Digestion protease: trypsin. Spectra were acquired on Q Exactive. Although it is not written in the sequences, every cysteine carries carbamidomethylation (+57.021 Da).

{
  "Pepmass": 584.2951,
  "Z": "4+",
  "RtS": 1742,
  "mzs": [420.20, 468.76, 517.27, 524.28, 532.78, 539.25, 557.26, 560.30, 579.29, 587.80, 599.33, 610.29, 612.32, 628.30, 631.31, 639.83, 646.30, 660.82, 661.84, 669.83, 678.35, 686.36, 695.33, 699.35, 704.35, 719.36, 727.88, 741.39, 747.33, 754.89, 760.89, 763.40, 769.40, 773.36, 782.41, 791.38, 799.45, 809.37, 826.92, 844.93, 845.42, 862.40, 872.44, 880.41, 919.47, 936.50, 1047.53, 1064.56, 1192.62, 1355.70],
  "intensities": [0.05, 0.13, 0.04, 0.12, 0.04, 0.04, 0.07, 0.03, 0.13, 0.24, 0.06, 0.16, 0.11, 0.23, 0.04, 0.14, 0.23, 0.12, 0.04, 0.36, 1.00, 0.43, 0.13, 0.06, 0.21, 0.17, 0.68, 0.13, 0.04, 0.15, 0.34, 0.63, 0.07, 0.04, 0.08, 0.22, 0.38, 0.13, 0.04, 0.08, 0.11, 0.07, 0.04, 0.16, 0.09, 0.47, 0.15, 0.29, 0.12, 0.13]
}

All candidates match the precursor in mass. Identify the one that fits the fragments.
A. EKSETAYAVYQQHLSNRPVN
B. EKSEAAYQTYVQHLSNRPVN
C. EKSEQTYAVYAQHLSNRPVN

A - EKSETAYAVYQQHLSNRPVN. Ion types: b and y; matched: 16 for A, 8 for B and 8 for C.

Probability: 99%
Peaks accounted for: 599.33 y5, 686.36 y6, 799.45 y7, 936.50 y8, 468.76 y8^2, 1064.56 y9, 532.78 y9^2, 1192.62 y10, 1355.70 y11, 678.35 y11^2, 727.88 y12^2, 763.40 y13^2, 844.93 y14^2, 646.30 b6, 809.37 b7, 880.41 b8, 919.47 y8-NH3, 1047.53 y9-NH3, 524.28 y9-NH3^2, 669.83 y11-NH3^2, 719.36 y12-NH3^2, 754.89 y13-NH3^2, 557.26 b5-H2O, 628.30 b6-H2O, 862.40 b8-H2O